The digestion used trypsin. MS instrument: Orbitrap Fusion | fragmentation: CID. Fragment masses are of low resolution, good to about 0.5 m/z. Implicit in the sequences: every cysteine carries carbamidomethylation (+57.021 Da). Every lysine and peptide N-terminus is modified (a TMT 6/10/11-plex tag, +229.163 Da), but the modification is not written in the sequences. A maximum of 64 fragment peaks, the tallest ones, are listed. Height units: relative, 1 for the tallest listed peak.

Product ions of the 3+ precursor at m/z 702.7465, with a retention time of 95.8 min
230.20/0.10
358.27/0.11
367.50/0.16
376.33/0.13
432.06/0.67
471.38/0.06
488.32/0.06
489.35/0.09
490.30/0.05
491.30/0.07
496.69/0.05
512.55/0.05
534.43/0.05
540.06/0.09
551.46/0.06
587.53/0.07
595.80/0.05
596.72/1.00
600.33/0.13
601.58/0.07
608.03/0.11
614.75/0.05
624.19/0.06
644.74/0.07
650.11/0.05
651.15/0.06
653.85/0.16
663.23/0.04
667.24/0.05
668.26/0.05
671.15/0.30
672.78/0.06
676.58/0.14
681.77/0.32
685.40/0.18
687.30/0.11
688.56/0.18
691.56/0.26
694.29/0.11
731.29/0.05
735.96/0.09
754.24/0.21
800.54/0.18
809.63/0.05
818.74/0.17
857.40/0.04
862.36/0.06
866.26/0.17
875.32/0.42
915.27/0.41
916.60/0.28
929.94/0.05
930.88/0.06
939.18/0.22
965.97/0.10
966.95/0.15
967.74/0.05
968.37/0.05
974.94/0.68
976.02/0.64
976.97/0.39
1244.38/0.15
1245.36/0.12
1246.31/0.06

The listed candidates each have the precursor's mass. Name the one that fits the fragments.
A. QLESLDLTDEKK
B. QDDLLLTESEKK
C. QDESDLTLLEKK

A, QLESLDLTDEKK.

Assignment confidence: confident, 99%
Peaks accounted for: 358.27 = b(1) or y(1)-H2O, 367.50 = y(2)²⁺, 376.33 = y(1), 432.06 = y(3)²⁺, 471.38 = b(2), 489.35 = y(4)²⁺, 540.06 = y(5)²⁺ or y(10)-H2O³⁺, 587.53 = y(6)-H2O²⁺, 596.72 = y(6)²⁺, 600.33 = b(3), 653.85 = y(7)²⁺, 687.30 = b(4) or b(10)²⁺, 754.24 = y(9)²⁺, 800.54 = b(5), 809.63 = y(10)-H2O²⁺, 818.74 = y(10)²⁺, 862.36 = y(3), 866.26 = b(11)²⁺ or y(11)-H2O²⁺, 875.32 = y(11)²⁺, 915.27 = b(6)